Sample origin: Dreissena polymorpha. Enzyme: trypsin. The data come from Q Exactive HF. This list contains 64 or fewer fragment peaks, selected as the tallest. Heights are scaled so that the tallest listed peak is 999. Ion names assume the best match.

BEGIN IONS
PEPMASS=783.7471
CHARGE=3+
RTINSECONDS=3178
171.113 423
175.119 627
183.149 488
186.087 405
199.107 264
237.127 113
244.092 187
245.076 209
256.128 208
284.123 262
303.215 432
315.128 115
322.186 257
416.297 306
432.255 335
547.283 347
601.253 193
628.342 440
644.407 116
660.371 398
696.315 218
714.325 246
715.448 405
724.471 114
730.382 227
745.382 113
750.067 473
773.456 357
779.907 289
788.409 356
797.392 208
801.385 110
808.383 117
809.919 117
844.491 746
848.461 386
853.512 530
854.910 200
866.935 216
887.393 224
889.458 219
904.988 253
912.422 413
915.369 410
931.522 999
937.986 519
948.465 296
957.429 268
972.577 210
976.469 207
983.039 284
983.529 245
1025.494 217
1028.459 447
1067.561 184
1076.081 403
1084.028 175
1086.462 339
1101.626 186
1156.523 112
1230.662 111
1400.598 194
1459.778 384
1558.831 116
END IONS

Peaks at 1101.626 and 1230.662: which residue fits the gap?
The difference is 129.036, which corresponds to glutamate (E), residue mass 129.043.

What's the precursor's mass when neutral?
Taking the proton mass 1.00728 off the m/z and then multiplying by 3 gives 2348.219 Da.

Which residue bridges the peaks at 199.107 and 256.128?
Observed 57.021, residue mass 57.021, matched to glycine (G).

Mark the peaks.
171.11: a2, 199.11: b2, 244.09: int GEG, 256.13: b3, 284.12: int PGE, 416.30: y3, 644.41: y5, 715.45: y6, 730.38: y12 2+, 750.07: y20 3+, 844.49: y7, 848.46: y14 2+, 904.99: y15 2+, 972.58: y8, 983.04: y17 2+, 1067.56: y19-NH3 2+, 1076.08: y19 2+, 1101.63: y9, 1230.66: y10, 1459.78: y12, 1558.83: y13

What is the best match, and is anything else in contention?
TPGEGVIHVTQEEKEAIDRLK
Probability correct: 90%